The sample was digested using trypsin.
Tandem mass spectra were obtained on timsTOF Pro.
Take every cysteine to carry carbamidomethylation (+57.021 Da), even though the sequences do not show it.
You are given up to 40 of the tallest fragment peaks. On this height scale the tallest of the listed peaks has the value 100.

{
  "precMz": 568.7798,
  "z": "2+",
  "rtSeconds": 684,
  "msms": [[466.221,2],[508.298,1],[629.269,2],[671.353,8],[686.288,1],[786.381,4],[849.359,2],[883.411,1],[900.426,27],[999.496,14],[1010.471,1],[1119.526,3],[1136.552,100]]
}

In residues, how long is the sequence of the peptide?
Residues: 9.

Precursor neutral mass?
By the relation M = (m/z − 1.00728) × 2, M is 1135.545 Da.

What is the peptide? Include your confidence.
HVNDYGYLR (prob. 0.99)

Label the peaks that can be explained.
* 671.35 = y5
* 786.38 = y6
* 900.43 = y7
* 999.50 = y8
* 629.27 = b5
* 686.29 = b6
* 849.36 = b7
* 1136.55 = parent

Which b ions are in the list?
b5, b6 and b7.

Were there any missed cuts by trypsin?
There are none.

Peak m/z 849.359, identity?
You are looking at b7 at m/z 849.359, which corresponds to the first 7 residues (HVNDYGY), charge 1+.

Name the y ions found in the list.
y5, y6, y7 and y8.